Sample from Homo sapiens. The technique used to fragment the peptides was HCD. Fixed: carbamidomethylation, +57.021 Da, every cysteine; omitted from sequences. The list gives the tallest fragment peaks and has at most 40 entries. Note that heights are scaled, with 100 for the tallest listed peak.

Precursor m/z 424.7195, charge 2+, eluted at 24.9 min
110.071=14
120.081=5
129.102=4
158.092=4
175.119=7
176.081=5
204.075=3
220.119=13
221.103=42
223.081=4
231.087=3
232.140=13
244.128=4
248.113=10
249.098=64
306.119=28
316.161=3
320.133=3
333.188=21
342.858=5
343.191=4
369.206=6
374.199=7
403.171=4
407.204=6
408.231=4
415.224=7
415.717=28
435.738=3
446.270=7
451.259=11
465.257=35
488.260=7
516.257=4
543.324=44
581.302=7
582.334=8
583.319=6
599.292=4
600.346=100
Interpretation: [Gln->pyro-Glu]-QHGPLTGR
Confidence: 90%
Next best: none in contention
PTMs: cyclisation to pyroglutamate on the N-terminus
Explained intensity: 75%
Bond coverage: 7 of 7
Protein match: Zinc transporter ZIP5 (SLC39A5, Q6ZMH5)
Neutral mass: 847.424 Da
Order not fixed by the main ion series: none
Fragment assignments:
110.071=14 = immonium H
120.081=5 = n/a
129.102=4 = n/a
158.092=4 = y1-NH3
175.119=7 = y1
176.081=5 = n/a
204.075=3 = n/a
220.119=13 = n/a
221.103=42 = a2
223.081=4 = n/a
231.087=3 = b2-H2O
232.140=13 = y2
244.128=4 = n/a
248.113=10 = n/a
249.098=64 = b2
306.119=28 = b3
316.161=3 = y3-NH3
320.133=3 = n/a
333.188=21 = y3
342.858=5 = n/a
343.191=4 = n/a
369.206=6 = y7++
374.199=7 = n/a
403.171=4 = b4
407.204=6 = n/a
408.231=4 = n/a
415.224=7 = n/a
415.717=28 = precursor-H2O++
435.738=3 = n/a
446.270=7 = y4
451.259=11 = n/a
465.257=35 = n/a
488.260=7 = a5
516.257=4 = b5
543.324=44 = y5
581.302=7 = n/a
582.334=8 = y6-H2O
583.319=6 = y6-NH3
599.292=4 = b6-H2O
600.346=100 = y6